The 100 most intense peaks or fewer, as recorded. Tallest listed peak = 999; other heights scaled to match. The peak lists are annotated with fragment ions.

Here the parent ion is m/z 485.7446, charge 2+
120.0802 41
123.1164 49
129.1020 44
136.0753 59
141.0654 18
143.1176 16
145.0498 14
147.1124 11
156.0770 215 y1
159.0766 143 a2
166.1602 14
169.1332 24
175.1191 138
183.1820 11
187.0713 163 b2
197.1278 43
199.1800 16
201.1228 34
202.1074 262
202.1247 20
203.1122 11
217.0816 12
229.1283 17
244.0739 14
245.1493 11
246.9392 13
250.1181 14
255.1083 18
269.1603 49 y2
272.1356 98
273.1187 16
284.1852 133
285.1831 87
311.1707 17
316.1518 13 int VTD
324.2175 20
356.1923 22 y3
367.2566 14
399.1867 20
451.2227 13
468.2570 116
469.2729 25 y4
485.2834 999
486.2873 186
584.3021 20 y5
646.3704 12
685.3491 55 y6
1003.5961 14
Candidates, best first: {"DAVTDLSLH": 0.99}
Modifications: none | Molecular formula: C41H67N11O16 | Monoisotopic mass: 969.4767 Da | Matched intensity: 21% | Cleavages seen: 7 of 8 | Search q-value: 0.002 | Peptide ends: one end was not made by the enzyme

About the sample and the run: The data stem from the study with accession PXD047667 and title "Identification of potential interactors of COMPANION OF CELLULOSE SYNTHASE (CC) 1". The analysed material came from Arabidopsis thaliana. Sample details: material: seedlings; time: 10 days growth; medium: liquid half-strength Murashige and Skoog with 1% sucrose; extract: microsomal fraction, anti-GFP immunoprecipitation. Proteolysis was carried out with trypsin. Fragmentation was carried out by HCD, with Q Exactive HF as the instrument.